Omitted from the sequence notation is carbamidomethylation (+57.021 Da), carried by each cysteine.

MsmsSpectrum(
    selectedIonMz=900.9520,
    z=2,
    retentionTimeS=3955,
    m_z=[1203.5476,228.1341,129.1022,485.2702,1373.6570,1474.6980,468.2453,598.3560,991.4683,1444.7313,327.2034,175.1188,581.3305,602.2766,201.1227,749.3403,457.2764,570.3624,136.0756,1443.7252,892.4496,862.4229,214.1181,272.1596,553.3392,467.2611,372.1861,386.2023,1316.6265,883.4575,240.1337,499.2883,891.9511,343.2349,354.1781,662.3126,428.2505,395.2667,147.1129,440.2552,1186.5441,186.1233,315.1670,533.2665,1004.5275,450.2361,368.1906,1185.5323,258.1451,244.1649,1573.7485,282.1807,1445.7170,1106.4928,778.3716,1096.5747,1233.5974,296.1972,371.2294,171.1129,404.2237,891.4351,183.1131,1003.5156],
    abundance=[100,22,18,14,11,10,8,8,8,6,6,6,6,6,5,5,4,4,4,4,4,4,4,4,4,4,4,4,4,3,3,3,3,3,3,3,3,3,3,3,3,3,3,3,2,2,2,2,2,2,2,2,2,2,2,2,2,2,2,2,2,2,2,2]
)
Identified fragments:
171.1129	internal GI
175.1188	y1
183.1131	internal VT-18
186.1233	internal NV-28
201.1227	internal VT
214.1181	internal NV
228.1341	b2
240.1337	internal VTG-18
258.1451	internal VTG
272.1596	internal TGI
315.1670	internal NVT
327.2034	b3
371.2294	internal VTGI
372.1861	internal NVTG
404.2237	y3
428.2505	b4
457.2764	a5
467.2611	b5-18
468.2453	b5-17
485.2702	b5
533.2665	y4
570.3624	a6
581.3305	b6-17
598.3560	b6
602.2766	y10^2
662.3126	y5
749.3403	y6
862.4229	y7
891.9511	precursor-18^2
892.4496	precursor-18^2 M+1
991.4683	y8
1106.4928	y9
1185.5323	y10-18
1186.5441	y10-18 M+1
1203.5476	y10
1316.6265	y11
1373.6570	y12
1474.6980	y13
Peptide candidates:
* INVTGIPDELSEEQTR, secure
Modifications: none
Precursor mass error: -0.4 ppm
Bonds covered: 13 of 15
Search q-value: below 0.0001
From protein: N-myc-interactor (Nmi, O35309)
Protein positions: 160-175
Taxon: Mus musculus
Neutral mass: 1799.889 Da
Order not fixed by the main ion series: I1-N2, Q14-T15

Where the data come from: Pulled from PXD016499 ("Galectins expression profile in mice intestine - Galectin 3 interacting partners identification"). The sample is from Mus musculus. The peptides result from digestion with trypsin. How were the ions fragmented? By HCD.